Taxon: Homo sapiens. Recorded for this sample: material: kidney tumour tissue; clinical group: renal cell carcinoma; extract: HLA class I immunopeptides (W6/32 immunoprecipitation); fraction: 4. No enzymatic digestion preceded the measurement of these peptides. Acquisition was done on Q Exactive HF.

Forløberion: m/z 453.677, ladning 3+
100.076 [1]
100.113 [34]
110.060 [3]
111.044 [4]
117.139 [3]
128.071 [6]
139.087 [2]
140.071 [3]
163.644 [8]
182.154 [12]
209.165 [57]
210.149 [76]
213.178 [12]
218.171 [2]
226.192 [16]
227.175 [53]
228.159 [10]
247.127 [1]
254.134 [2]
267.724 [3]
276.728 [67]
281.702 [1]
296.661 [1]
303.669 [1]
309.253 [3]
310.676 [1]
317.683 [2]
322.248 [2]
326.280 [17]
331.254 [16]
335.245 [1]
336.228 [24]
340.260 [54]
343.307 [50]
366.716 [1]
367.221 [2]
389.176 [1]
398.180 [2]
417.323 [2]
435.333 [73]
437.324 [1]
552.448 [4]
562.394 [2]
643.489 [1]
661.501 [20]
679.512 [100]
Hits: {"LLLLLLLLLLLP-[-0.9840]": "65%", "none of these": "35%"}
Precursor neutral mass: 1358.009 Da
Fragment ions: 227.175 is b2 +LL, 340.260 is b3 +L, 679.512 is b6 +LLL, 209.165 is b2-18, 322.248 is b3-18, 435.333 is b4-18, 661.501 is b6-18